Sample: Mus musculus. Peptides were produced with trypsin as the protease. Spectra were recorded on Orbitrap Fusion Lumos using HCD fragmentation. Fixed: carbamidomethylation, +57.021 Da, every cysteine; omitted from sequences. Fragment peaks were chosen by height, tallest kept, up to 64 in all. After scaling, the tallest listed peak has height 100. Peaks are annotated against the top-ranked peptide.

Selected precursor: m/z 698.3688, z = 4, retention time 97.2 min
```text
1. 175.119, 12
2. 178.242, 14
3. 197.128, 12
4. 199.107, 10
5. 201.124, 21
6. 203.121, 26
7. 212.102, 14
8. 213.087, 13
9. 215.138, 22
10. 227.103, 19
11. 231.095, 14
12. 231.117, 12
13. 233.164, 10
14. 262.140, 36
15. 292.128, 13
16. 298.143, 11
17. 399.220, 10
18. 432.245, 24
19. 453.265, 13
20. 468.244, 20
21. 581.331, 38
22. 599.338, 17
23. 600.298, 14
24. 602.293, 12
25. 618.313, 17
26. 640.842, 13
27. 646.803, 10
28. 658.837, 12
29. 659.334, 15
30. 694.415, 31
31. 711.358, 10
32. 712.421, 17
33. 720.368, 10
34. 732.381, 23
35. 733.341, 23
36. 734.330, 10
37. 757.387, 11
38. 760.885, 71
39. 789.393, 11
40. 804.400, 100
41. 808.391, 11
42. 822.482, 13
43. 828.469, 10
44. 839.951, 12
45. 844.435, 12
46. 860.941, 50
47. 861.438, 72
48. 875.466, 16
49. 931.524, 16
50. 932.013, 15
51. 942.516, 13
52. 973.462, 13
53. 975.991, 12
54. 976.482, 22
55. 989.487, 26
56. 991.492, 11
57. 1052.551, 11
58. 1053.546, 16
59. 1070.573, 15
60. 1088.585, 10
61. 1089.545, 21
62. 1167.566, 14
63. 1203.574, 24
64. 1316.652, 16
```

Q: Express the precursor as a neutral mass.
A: 2789.446 Da. Working: subtract the proton mass 1.00728 from the m/z, then multiply by 4.

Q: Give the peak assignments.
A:
201.124,int. LS
215.138,a2
262.140,y2
292.128,int. SGF
432.245,y4
468.244,b4-H2O
581.331,b5-H2O
599.338,b5
600.298,y6-H2O
602.293,y11²⁺
618.313,y6
658.837,y12²⁺
659.334,y12²⁺ isotope
694.415,b6-H2O
712.421,b6
732.381,y13²⁺
733.341,y7
760.885,y14²⁺
804.400,y15²⁺
822.482,b7-H2O
860.941,y16²⁺
861.438,y8
975.991,y18²⁺
989.487,y9
1052.551,b9-H2O
1053.546,b9-NH3
1070.573,b9
1203.574,y11
1316.652,y12

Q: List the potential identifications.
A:
1. ELKDLLQTELSGFLDVQKDADAVDK, probability 99%

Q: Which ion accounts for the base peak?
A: mz=804.400; ion=y15²⁺; description=the last 15 residues (SGFLDVQKDADAVDK), charge 2+

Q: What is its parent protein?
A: Protein S100-A1 (S100a1, P56565), residues 33 to 57.

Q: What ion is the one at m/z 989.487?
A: Ion: y9. m/z: 989.487. Corresponds to the last 9 residues (QKDADAVDK), charge 1+.

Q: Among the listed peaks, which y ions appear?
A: y2, y4, y6, y7, y8, y9, y11, y12, y13, y14, y15, y16 and y18.